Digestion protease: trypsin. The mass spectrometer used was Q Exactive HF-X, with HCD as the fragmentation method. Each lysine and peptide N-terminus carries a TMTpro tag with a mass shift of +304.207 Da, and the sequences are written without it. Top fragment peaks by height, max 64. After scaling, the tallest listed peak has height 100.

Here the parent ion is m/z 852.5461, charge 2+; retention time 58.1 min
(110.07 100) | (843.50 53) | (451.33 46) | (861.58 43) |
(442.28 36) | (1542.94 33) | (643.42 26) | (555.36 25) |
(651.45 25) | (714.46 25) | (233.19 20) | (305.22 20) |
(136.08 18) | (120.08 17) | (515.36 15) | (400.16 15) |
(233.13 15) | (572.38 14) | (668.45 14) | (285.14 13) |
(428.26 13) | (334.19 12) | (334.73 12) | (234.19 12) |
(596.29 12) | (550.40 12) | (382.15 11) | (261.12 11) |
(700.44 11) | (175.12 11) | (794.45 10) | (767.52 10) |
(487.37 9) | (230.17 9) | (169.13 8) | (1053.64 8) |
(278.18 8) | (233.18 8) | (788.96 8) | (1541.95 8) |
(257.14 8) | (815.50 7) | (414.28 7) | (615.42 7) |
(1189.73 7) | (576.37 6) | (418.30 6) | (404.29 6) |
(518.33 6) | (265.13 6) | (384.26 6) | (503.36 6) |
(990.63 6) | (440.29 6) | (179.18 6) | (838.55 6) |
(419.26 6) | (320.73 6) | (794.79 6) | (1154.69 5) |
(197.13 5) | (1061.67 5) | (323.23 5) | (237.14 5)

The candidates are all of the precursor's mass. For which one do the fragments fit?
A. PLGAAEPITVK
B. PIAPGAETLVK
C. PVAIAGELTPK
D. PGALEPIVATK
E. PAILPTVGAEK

Option A. The number of matched b and y ions is 14 for A, 5 for B, 2 for C, 3 for D and 1 for E.

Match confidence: almost certain
Peaks accounted for: 451.33: y1; 487.37: a2; 515.36: b2; 550.40: y2; 572.38: b3; 615.42: a4; 643.42: b4; 651.45: y3; 714.46: b5; 815.50: a6; 843.50: b6; 861.58: y5; 990.63: y6; 1053.64: b8; 1061.67: y7; 1154.69: b9; 1189.73: y9